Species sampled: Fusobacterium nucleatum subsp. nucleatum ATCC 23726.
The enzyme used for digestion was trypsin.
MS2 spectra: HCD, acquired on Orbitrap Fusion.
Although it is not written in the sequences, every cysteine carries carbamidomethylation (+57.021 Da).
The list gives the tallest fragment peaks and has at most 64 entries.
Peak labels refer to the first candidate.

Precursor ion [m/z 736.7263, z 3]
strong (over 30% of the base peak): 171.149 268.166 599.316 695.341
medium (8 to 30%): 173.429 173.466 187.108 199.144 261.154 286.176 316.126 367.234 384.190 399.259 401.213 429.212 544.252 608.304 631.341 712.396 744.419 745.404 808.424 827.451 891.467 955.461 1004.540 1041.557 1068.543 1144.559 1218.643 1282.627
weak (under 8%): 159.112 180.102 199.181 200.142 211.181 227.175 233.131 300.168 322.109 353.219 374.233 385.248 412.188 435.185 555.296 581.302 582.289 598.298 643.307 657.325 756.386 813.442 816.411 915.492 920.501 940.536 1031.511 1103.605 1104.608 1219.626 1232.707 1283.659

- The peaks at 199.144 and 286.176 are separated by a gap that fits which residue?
  The step is 87.032; serine (S) has residue mass 87.032 and matches it.

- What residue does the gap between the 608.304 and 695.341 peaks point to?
  The difference is 87.037, which corresponds to serine (S), residue mass 87.032.

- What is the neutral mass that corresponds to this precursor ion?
  2207.157 Da, calculated as (m/z − 1.00728) × 3.

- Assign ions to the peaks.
  695.341	y(6)
171.149	a(2)
268.166	b(3)-H2O
199.144	b(2)
808.424	y(7)
286.176	b(3)
631.341	y(6)-CH4SO
367.234	b(4)-H2O
955.461	y(8)
1004.540	y(9)-CH4SO
608.304	y(5)
1068.543	y(9)
1218.643	y(11)-CH4SO
261.154	y(2)
1282.627	y(11)
316.126	internal SGGN
399.259	internal VSVI
1041.557	b(11)
374.233	y(3)
385.248	b(4)
1104.608	y(10)-CH4SO isotope
813.442	b(9)
322.109	internal SSM[Oxidation]
1103.605	y(10)-CH4SO

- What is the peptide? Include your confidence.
  VVSVISGGNIDVLM[Oxidation]ISSM[Oxidation]INK
Probability correct: 0.99
Alternatives: none

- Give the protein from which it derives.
  threonine ammonia-lyase (ilvA, D5RDB3), residues 295 to 315.

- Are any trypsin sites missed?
  There are none.

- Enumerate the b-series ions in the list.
  b2, b3, b4, b9 and b11.